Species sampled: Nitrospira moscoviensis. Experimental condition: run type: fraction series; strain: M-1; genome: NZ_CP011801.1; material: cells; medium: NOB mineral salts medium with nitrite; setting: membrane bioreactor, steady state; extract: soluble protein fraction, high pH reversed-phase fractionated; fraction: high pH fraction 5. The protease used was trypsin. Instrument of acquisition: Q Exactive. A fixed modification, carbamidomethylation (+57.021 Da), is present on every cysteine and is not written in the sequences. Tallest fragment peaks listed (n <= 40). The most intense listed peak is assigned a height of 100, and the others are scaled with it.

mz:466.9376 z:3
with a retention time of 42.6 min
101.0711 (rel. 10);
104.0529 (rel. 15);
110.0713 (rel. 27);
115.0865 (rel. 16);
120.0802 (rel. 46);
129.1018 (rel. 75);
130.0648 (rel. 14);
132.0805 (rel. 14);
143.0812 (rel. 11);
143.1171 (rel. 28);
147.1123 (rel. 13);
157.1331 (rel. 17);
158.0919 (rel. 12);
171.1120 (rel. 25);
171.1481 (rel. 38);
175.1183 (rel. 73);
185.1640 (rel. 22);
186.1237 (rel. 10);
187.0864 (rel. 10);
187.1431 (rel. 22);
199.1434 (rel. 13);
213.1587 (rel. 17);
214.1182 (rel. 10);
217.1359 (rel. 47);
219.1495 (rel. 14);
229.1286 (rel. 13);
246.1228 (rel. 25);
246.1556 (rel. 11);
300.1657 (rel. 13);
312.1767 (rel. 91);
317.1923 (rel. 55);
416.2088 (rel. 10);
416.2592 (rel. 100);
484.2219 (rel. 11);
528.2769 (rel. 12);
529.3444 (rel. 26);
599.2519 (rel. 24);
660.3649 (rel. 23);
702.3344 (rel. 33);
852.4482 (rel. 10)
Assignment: GNDKILGATIVAAR
Match confidence: high
Other possibilities: n/a
Molecular formula: C60H107N19O19 | Precursor mass error: -5.8 ppm | Share of listed intensity explained: 39% | Bond coverage: 6 of 13 | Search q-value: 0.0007 | Source protein: Putative Mercuric reductase (NITMOv2_1011, A0A0K2G917) | Protein positions: 440-453 | Organism: Nitrospira moscoviensis | Precursor neutral mass: 1397.791 Da
What each peak is:
mz,ion
158.0919,y1-NH3
175.1183,y1
229.1286,y2-NH3
246.1556,y2
300.1657,y3-NH3
312.1767,b6-H2O²⁺
317.1923,y3
416.2592,y4
528.2769,b5
529.3444,y5
852.4482,b9-H2O